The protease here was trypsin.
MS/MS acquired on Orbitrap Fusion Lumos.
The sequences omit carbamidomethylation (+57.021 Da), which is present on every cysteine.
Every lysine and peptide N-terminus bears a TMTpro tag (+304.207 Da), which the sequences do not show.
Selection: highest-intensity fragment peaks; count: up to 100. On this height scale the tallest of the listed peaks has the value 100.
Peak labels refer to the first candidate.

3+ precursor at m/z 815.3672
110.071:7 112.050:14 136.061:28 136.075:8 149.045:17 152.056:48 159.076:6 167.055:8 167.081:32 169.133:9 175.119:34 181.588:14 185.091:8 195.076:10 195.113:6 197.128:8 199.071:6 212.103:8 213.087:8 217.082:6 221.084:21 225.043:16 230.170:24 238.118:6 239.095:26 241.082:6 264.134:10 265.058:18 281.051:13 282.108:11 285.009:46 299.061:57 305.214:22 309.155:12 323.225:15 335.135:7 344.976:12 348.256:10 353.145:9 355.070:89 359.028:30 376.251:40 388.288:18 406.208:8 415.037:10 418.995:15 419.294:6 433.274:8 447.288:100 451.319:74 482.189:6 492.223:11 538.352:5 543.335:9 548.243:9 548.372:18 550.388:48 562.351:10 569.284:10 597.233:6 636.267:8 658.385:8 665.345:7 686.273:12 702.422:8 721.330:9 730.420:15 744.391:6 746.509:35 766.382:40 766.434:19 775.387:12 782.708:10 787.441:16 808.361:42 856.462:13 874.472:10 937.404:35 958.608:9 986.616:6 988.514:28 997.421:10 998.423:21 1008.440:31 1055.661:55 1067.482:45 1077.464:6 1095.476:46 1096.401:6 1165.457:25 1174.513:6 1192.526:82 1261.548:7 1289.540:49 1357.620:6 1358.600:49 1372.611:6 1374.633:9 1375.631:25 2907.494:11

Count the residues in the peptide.
The peptide has 20 residues.

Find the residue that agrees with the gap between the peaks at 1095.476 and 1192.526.
The gap amounts to 97.050; the matching residue is proline (P) at residue mass 97.053.

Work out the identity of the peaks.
{"175.119": "y1 +R", "492.223": "y4 +AMD", "721.330": "y6 +TQ", "808.361": "y7 +S", "937.404": "y8 +E", "1008.440": "y9 +A", "1095.476": "y10 +S", "548.243": "y10++", "1192.526": "y11 +P", "376.251": "b1 +A", "447.288": "b2 +A", "730.420": "b4 +PW", "787.441": "b5 +G", "874.472": "b6 +S", "988.514": "b7 +N", "1077.464": "y10-H2O", "1174.513": "y11-H2O", "1261.548": "y12-H3PO4", "1358.600": "y13-H3PO4", "856.462": "b6-H2O", "348.256": "a1", "419.294": "a2", "702.422": "a4", "782.708": "prec-H3PO4+++", "305.214": "tag ion"}

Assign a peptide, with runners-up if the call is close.
AAPWGSNPS[Phospho]PSAESTQAMDR
Reliability: very high, 99%

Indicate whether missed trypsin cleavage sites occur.
None were missed.

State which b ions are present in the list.
b1, b2, b4, b5, b6 and b7.